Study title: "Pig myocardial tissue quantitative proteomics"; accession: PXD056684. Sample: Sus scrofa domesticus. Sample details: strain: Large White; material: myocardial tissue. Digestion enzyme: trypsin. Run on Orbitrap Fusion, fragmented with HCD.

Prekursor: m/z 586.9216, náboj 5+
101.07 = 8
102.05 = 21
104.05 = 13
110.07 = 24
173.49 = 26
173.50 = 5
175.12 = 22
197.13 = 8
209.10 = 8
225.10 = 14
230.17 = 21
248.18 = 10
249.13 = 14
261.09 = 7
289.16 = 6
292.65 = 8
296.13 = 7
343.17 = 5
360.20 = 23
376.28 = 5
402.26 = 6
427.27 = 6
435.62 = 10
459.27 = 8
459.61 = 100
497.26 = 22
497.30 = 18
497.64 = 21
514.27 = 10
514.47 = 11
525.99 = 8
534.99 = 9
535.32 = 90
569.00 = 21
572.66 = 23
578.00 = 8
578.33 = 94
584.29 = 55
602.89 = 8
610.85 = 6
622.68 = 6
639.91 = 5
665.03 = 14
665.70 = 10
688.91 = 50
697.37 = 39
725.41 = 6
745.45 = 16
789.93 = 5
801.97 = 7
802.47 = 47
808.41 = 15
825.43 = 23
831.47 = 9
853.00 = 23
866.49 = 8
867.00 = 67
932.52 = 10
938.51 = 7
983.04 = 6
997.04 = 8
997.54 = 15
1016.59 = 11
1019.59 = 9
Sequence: [+229.1629]-K[+229.1629]K[+229.1629]MEGDLNEMEIQLSHANR
Confidence in the match: very high, 99%
Calculated monoisotopic mass: 2929.5722 Da
Precursor mass error: -0.2 ppm
Explained intensity: 77%
Backbone bonds with an ion: 14 of 18
Fragment ions: 175.12 = y1; 289.16 = y2; 360.20 = y3; 497.26 = y4; 249.13 = y4++; 584.29 = y5; 292.65 = y5++; 697.37 = y6; 825.43 = y7; 938.51 = y8; 602.89 = b4++; 402.26 = b4+++; 688.91 = b6++; 459.61 = b6+++; 745.45 = b7++; 497.30 = b7+++; 802.47 = b8++; 535.32 = b8+++; 867.00 = b9++; 578.33 = b9+++; 932.52 = b10++; 997.04 = b11++; 665.03 = b11+++; 343.17 = y3-NH3; 808.41 = y7-NH3; 209.10 = HA internal; 225.10 = SH internal; 261.09 = ME internal; 296.13 = SHA internal; 101.07 = imm(Q); 102.05 = imm(E); 104.05 = imm(M); 110.07 = imm(H); 230.17 = cleaved tag; 497.64 = b7+++ isotope; 997.54 = b11++ isotope